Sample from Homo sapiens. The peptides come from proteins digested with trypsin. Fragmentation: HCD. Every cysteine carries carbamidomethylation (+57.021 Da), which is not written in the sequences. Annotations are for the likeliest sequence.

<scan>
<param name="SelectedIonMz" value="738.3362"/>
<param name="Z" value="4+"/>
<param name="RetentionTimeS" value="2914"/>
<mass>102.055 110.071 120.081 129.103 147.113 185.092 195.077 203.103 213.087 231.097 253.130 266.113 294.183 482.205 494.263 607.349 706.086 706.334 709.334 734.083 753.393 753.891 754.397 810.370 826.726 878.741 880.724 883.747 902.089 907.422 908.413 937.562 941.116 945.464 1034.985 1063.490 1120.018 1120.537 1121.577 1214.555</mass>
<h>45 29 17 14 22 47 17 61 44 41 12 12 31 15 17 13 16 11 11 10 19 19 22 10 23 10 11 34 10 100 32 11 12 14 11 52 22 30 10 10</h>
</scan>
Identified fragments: 147.113 -> y1 | 294.183 -> y2 | 494.263 -> y4 | 607.349 -> y5 | 753.393 -> y12²⁺ | 1034.985 -> y17²⁺ | 1063.490 -> y18²⁺ | 709.334 -> y18³⁺ | 883.747 -> y23³⁺ | 907.422 -> y24³⁺ | 941.116 -> y25³⁺ | 706.086 -> y25⁴⁺ | 231.097 -> b2 | 129.103 -> y1-H2O | 213.087 -> b2-H2O | 102.055 -> a1 | 203.103 -> a2 | 734.083 -> p-NH3⁴⁺ | 110.071 -> imm H | 120.081 -> imm F | 706.334 -> y25⁴⁺ iso1 | 753.891 -> y12²⁺ iso1 | 754.397 -> y12²⁺ iso2
First choice: (+42.01)-STAGDTHLGGEDFDNRMVNHFIAEFK
Assignment confidence: 0.90
Modified residues: acetylation on the N-terminus | Elemental formula: C128H188N36O43S | Calculated monoisotopic mass: 2949.3352 Da | Explained intensity: 69% | Cleavages seen: 10 of 25 | Order not shown by the fragments: G4-L8, G10-D14, N15-F21, A23-E24